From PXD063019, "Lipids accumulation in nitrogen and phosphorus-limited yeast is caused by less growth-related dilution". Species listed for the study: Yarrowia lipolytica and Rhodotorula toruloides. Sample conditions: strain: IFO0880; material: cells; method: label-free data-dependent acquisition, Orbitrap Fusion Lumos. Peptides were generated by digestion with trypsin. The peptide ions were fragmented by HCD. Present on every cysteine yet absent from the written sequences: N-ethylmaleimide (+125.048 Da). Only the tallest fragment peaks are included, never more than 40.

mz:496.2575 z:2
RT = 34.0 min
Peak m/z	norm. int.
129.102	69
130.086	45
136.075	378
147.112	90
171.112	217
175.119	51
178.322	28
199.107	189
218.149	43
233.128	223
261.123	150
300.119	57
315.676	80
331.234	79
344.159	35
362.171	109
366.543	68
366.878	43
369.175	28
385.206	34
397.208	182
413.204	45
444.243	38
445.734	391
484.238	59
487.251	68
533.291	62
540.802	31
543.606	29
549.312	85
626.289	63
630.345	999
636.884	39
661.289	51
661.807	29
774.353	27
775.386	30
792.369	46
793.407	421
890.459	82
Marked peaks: 147.112 = y1 +K, 218.149 = y2 +A, 331.234 = y3 +I, 533.291 = y5 +SD, 630.345 = y6 +P, 315.676 = y6++, 793.407 = y7 +Y, 397.208 = y7++, 890.459 = y8 +P, 445.734 = y8++, 199.107 = b2 +TP, 362.171 = b3 +Y, 661.289 = b6 +PSD, 129.102 = y1-H2O, 130.086 = y1-NH3, 344.159 = b3-H2O, 171.112 = a2, 487.251 = prec-H2O++, 233.128 = internal PY-CO, 261.123 = internal PY, 300.119 = internal PSD, 413.204 = internal PSDI, 484.238 = internal PSDIA, 136.075 = Y immonium
Top candidate: TPYPSDIAK [80%]; alternatively TPYPSDLAK [20%]
The sequence fits with Ile and with Leu.